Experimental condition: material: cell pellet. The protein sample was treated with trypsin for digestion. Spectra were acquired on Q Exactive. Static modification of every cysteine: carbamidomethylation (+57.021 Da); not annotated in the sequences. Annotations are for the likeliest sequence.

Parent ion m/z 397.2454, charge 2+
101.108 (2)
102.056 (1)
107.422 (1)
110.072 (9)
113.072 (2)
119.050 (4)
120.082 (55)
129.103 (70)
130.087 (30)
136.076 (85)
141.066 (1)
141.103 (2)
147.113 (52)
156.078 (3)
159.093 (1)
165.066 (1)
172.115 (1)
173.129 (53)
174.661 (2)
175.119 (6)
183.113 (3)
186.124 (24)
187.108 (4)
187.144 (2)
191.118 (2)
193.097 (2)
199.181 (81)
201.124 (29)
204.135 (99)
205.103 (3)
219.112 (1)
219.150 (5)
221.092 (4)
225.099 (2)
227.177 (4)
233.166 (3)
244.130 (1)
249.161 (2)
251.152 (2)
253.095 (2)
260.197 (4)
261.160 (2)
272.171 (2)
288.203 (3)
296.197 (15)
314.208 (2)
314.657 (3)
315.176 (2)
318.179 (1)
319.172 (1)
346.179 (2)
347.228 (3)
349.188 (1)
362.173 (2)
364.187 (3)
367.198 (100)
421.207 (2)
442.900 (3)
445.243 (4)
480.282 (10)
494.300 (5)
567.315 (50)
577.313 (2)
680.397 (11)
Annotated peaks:
147.113 y1 +K
204.135 y2 +G
367.198 y3 +Y
480.282 y4 +L
567.315 y5 +S
680.397 y6 +I
227.177 b2 +II
314.208 b3 +S
129.103 y1-H2O
130.087 y1-NH3
186.124 y2-H2O
187.108 y2-NH3
349.188 y3-H2O
296.197 b3-H2O
199.181 a2
173.129 internal IS-CO
183.113 internal IS-H2O
193.097 internal YG-CO
201.124 internal IS
221.092 internal YG
346.179 internal SLY-H2O
364.187 internal SLY
421.207 internal SLYG
101.108 imm. K
136.076 imm. Y
Candidates, best first:
  IISLYGK - 99%
Modified residues: none | Elemental formula: C38H64N8O10 | Monoisotopic mass: 792.4745 Da | Precursor mass error: +2.1 ppm | Explained intensity: 83% | Backbone bonds with an ion: 6 of 6